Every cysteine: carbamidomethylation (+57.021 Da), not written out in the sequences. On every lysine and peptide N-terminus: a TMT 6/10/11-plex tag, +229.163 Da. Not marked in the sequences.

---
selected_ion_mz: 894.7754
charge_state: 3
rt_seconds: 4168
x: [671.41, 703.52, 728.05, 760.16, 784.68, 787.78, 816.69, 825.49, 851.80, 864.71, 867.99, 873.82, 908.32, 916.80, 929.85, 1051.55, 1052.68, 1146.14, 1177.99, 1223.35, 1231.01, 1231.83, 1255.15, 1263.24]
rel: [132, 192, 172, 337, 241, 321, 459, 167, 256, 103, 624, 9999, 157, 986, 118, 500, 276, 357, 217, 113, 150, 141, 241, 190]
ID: VFIM[Oxidation]DNCEELIPEYLNFIR and a sodium ion in place of a proton (+21.982 Da), position not fixed by the fragments (confidence 40%)
Observed mass: 2681.304 Da
Ion assignments: b10++ (760.16) | b11++ (816.69) | y14++ (916.80) | y8 (1051.55) | y8 13C (1052.68) | y18++ (1177.99)

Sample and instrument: In terms of species, the sample is from Homo sapiens. Sample details: material: cell line lysate. Digestion enzyme: trypsin. These are CID spectra acquired on Orbitrap Fusion. Fragment tolerance: 0.5 m/z.